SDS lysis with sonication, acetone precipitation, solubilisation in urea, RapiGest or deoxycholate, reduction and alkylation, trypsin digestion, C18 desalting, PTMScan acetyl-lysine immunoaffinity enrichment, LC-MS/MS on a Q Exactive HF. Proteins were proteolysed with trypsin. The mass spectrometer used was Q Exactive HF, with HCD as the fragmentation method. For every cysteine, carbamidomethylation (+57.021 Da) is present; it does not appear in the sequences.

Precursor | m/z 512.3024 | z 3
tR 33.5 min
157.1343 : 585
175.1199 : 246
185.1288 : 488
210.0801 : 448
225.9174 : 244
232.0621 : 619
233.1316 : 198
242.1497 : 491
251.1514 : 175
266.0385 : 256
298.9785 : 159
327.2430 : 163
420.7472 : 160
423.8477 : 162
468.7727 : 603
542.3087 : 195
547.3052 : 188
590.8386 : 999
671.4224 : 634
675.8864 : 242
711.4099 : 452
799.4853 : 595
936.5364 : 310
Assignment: LAGLPFHQGVVAAVR, probability 99%
Modifications: none
Chemical formula: C71H115N21O17
Calculated monoisotopic mass: 1533.8780 Da
Mass error: +4.8 ppm
Matched intensity: 68%
Backbone bonds with an ion: 9 of 14
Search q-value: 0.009
Measured neutral mass: 1533.885 Da
Fragment matches:
590.84	y11++
671.42	y7
468.77	y9++
799.49	y8
157.13	a2
242.15	b3
185.13	b2
711.41	y14++
936.54	y9
175.12	y1
675.89	y13++
542.31	y10++